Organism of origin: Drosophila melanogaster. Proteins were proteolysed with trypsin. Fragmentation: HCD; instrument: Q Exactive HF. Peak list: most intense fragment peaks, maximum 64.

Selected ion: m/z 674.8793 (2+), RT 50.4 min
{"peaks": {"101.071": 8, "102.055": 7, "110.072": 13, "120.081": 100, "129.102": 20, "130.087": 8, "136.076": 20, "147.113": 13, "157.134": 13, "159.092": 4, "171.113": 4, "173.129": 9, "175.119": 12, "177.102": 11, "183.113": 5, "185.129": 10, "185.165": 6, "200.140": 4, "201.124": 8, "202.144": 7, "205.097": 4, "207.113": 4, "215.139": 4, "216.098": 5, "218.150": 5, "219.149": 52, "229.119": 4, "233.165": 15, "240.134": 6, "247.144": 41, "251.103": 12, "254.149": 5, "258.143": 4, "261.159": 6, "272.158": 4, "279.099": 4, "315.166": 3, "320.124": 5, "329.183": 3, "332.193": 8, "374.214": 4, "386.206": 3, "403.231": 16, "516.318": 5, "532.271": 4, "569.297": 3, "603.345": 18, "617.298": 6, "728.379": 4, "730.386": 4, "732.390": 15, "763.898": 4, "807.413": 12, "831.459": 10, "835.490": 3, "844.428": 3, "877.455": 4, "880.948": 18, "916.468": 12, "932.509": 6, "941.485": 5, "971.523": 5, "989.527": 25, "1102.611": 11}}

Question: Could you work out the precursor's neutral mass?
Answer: Using (m/z − 1.00728) × 2, the mass is 1347.744 Da.

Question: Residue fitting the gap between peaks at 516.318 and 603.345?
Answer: Between the peaks lies a gap of 87.027, matching serine (S), for which the residue mass is 87.032.

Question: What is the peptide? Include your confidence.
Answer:
  VFIGTVESIANAK 99%

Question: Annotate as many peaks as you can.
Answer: {"immonium E": 102.06, "immonium F": 120.08, "y1-H2O": 129.10, "y1-NH3": 130.09, "y1": 147.11, "int(IA-CO)": 157.13, "int(IG)": 171.11, "int(IA)": 185.13, "y2-H2O": 200.14, "y2-NH3": 201.12, "y2": 218.15, "a2": 219.15, "int(VE)": 229.12, "int(FI-CO)": 233.17, "int(GTV-H2O)": 240.13, "b2": 247.14, "int(IGT-H2O)": 254.15, "int(GTV)": 258.14, "int(FI)": 261.16, "int(IGT)": 272.16, "y3-NH3": 315.17, "y3": 332.19, "y4-NH3": 386.21, "y4": 403.23, "y5": 516.32, "y6": 603.35, "y7": 732.39, "y8": 831.46, "y9": 932.51, "y10-H2O": 971.52, "y10": 989.53, "y11": 1102.61}

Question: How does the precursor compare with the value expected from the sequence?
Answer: Calculated m/z 674.8772 implies an error of +3.1 ppm.

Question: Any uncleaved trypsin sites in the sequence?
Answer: No.

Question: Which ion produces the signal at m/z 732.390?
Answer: The annotation at m/z 732.390 is y7, which stands for the last 7 residues (ESIANAK), charge 1+.